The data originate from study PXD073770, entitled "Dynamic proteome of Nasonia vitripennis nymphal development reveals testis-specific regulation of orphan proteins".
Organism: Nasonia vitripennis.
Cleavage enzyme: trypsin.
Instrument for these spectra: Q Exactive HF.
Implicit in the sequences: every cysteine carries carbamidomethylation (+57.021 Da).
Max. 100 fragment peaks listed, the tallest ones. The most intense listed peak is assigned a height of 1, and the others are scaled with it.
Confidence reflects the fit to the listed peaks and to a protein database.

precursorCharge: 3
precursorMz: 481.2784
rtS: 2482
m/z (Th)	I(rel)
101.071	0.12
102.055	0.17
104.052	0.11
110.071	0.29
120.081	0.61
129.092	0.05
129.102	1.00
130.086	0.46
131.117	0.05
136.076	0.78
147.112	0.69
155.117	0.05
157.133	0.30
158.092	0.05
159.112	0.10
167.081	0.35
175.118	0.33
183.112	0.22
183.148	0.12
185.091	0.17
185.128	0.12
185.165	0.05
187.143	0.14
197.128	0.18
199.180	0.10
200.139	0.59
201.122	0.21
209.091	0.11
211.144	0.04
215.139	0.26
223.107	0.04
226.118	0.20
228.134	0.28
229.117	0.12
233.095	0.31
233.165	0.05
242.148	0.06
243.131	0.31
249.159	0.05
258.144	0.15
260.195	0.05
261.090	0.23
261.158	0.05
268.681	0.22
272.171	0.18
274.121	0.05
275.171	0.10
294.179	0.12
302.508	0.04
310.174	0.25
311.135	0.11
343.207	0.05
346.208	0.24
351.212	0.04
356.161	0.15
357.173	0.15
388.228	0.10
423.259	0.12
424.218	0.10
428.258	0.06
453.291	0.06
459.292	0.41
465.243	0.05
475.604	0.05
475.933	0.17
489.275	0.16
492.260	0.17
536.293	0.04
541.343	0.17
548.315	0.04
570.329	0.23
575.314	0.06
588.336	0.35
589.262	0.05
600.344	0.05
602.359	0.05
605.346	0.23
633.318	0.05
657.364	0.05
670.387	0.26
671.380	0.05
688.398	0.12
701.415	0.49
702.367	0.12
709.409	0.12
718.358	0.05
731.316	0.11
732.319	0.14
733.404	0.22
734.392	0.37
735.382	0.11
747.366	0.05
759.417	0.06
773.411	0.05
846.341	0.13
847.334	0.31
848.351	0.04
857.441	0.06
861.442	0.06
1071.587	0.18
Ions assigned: 147.112 (y1); 310.174 (y2); 423.259 (y3); 570.329 (y4); 861.442 (y6); 1071.587 (y8); 536.293 (y8(2+)); 600.344 (y9(2+)); 657.364 (y10(2+)); 129.102 (y1-H2O); 130.086 (y1-NH3); 226.118 (b2-NH3); 475.604 (precursor-NH3(3+)); 101.071 (imm. Q); 120.081 (imm. F); 136.076 (imm. Y)
Putative peptide: KNKPLQYFLYK
Probability: 0.99
Modified residues: none | Chemical formula: C71H108N16O16 | Precursor error: +0.3 ppm | Matched intensity: 28% | Cleavages seen: 8 of 10 | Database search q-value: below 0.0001 | From protein: Uncharacterized protein (A0A7M7TCT7) | Species: Nasonia vitripennis | Precursor neutral mass: 1440.813 Da